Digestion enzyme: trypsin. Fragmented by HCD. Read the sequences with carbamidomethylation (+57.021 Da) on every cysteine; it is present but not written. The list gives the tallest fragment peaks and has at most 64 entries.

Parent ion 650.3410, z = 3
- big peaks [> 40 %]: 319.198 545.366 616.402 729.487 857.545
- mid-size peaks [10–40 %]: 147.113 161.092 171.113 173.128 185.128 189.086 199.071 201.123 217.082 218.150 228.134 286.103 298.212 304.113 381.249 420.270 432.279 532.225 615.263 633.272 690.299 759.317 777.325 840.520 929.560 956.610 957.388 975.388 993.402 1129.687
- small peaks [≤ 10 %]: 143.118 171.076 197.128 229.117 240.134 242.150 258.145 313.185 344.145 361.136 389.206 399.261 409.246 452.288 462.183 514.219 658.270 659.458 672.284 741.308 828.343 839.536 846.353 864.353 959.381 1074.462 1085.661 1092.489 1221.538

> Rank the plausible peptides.
1. TSDLDTGSSEVQIALLTAK | almost certain, 99%

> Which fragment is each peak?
[(616.402, "y6+"), (729.487, "y7+"), (857.545, "y8+"), (319.198, "y3+"), (545.366, "y5+"), (304.113, "b3+"), (432.279, "y4+"), (840.520, "y8-NH3+"), (975.388, "b10-H2O+"), (228.134, "internal-VQ"), (286.103, "b3-H2O+"), (956.610, "y9+"), (993.402, "b10+"), (189.086, "b2+"), (217.082, "internal-DT"), (201.123, "y2-NH3+"), (420.270, "y8-H2O++"), (532.225, "b5+"), (147.113, "y1+"), (185.128, "internal-IA"), (161.092, "a2+"), (777.325, "b8+"), (218.150, "y2+"), (690.299, "b7+"), (199.071, "internal-DT-H2O"), (298.212, "internal-IAL"), (615.263, "b6-H2O+"), (633.272, "b6+"), (759.317, "b8-H2O+"), (514.219, "b5-H2O+"), (229.117, "internal-DL"), (171.076, "b2-H2O+"), (399.261, "internal-ALLT"), (242.150, "internal-QI"), (672.284, "b7-H2O+"), (839.536, "y8-H2O+"), (846.353, "b9-H2O+"), (313.185, "internal-QIA"), (864.353, "b9+"), (1085.661, "y10+"), (1074.462, "b11-H2O+"), (344.145, "internal-DLD"), (361.136, "internal-DTGS")]

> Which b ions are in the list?
b2, b3, b5, b6, b7, b8, b9 and b10.